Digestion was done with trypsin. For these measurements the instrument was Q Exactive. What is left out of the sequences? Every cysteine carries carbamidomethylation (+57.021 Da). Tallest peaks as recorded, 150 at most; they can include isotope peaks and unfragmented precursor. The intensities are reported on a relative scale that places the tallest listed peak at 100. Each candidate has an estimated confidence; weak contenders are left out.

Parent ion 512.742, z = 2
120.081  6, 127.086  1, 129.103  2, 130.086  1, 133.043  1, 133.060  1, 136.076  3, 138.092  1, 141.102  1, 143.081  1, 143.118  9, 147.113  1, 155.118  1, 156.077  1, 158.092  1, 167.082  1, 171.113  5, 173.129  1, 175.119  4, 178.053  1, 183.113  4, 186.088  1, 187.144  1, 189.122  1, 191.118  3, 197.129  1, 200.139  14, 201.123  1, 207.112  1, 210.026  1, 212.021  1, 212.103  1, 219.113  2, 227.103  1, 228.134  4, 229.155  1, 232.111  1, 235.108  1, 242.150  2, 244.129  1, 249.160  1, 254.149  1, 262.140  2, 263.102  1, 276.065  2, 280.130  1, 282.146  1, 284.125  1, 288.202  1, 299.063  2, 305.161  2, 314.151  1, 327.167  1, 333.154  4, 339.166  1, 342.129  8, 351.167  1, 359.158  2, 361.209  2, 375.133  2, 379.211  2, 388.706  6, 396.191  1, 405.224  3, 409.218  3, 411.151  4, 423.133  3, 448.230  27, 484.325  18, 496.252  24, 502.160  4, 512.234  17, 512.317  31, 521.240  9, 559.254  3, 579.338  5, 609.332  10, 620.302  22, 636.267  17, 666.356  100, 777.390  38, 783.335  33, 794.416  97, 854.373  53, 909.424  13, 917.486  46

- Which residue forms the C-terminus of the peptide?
  Lysine (K).

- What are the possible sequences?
  GLAFDCVDK
Estimated confidence: 99%

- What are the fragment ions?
  120.081 = Imm-F; 129.103 = y1-H2O; 130.086 = y1-NH3; 133.043 = Imm-C(cam); 143.118 = a2; 147.113 = y1; 171.113 = b2; 242.150 = b3; 244.129 = y2-H2O; 262.140 = y2; 361.209 = y3; 375.133 = int(DCV); 423.133 = int(FDC); 521.240 = y4; 636.267 = y5; 783.335 = y6; 854.373 = y7

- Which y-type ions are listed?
  y1, y2, y3, y4, y5, y6 and y7.

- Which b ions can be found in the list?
  b2 and b3.

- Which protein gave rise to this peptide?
  Nidogen-1 (NID1, P14543), residues 982 to 990.